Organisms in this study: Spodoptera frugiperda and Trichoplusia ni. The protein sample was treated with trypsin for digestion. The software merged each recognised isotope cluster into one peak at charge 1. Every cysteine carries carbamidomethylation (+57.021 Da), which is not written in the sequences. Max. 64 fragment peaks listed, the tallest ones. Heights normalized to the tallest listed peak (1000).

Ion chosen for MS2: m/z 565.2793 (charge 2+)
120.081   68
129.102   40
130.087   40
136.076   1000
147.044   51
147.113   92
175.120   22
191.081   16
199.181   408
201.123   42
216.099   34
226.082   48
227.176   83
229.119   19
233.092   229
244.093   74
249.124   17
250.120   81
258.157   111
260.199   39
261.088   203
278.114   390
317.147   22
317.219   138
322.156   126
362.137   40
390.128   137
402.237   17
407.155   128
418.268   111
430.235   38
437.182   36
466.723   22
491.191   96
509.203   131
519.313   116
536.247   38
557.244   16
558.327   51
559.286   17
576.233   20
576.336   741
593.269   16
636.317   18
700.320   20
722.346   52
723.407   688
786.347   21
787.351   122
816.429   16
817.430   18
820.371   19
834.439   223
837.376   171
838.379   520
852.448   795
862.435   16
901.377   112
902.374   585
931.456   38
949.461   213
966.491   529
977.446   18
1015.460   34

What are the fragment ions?
136.076 Y immonium
852.448 y8
576.336 y6
723.407 y7
966.491 y9
278.114 b2
834.439 y8-H2O
949.461 y9-NH3
261.088 b2-NH3
317.219 y3
390.128 b3-NH3
407.155 b3
519.313 y5
418.268 y4
147.113 y1
250.120 a2
244.093 internal NE
120.081 F immonium
558.327 y6-H2O
226.082 internal NE-H2O
129.102 y1-H2O
130.087 y1-NH3
260.199 y2
216.099 internal NE-CO
317.147 internal GTTG

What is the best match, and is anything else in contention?
1. YNEFGTTGIK [99%]

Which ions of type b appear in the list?
b2 and b3.

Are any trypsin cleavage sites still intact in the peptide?
There are none.

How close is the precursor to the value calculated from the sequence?
Theory gives m/z 565.2798; the error is then -1.0 ppm.

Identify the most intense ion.
The peak at m/z 136.076 is the ion Y immonium, which here means the immonium ion of tyrosine.